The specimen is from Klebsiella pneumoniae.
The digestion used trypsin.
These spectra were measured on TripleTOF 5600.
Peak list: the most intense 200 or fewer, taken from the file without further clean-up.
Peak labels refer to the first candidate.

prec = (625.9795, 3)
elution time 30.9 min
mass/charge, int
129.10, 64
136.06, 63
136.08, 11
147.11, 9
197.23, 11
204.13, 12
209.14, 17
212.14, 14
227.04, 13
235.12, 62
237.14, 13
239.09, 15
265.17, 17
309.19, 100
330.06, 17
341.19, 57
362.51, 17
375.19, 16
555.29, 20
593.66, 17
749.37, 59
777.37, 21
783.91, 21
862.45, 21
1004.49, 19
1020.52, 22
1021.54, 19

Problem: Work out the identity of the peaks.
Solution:
| m/z | ion |
|---|---|
| 147.11 | y(1) |
| 204.13 | y(2) |
| 341.19 | y(3) |
| 555.29 | y(5) |
| 749.37 | y(7) |
| 375.19 | y(7)^2 |
| 862.45 | y(8) |
| 1020.52 | y(10) |
| 783.91 | y(15)^2 |
| 129.10 | y(1)-18 |
| 212.14 | b(2)-98 |
| 309.19 | b(3)-98 |
| 209.14 | internal-HV-28 |
| 235.12 | internal-PH |
| 237.14 | internal-HV |

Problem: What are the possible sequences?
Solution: T[+79.9663]KPHVNVGTIGHVDHGK (99%)